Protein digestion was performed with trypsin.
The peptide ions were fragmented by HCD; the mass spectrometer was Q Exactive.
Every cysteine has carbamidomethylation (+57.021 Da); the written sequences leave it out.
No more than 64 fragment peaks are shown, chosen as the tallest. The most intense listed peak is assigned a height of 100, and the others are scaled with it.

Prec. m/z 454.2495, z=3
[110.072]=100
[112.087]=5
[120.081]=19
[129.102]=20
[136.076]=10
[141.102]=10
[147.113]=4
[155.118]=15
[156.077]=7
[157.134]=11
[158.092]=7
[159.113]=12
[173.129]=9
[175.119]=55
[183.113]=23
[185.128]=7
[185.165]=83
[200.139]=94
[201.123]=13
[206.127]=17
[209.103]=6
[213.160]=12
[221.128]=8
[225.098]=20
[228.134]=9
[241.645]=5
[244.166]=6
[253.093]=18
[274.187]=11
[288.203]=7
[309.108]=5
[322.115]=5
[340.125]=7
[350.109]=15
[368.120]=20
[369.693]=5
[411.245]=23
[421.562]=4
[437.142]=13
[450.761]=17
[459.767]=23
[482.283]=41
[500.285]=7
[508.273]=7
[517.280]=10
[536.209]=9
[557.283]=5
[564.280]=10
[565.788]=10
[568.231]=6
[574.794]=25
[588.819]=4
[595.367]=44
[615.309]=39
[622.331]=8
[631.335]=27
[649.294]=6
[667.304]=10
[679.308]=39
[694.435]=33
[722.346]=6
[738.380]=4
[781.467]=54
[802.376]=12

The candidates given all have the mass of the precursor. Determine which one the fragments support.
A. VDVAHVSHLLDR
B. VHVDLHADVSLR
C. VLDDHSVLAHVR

C

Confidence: 0.99
Fragment assignments: 110.072 is imm. H | 112.087 is imm. R-NH3 | 157.134 is internal LA-CO | 158.092 is y1-NH3 | 175.119 is y1 | 185.128 is internal LA | 185.165 is a2 | 206.127 is y3 2+ | 209.103 is internal AH | 213.160 is b2 | 225.098 is internal HS | 241.645 is y4 2+ | 253.093 is internal DH | 274.187 is y2 | 322.115 is internal DHS-H2O | 340.125 is internal DHS | 368.120 is internal DDH | 411.245 is y3 | 450.761 is y8-H2O 2+ | 459.767 is y8 2+ | 482.283 is y4 | 508.273 is y9-H2O 2+ | 517.280 is y9 2+ | 565.788 is y10-H2O 2+ | 574.794 is y10 2+ | 595.367 is y5 | 622.331 is y11-H2O 2+ | 631.335 is y11 2+ | 649.294 is b6-H2O | 667.304 is b6 | 694.435 is y6 | 781.467 is y7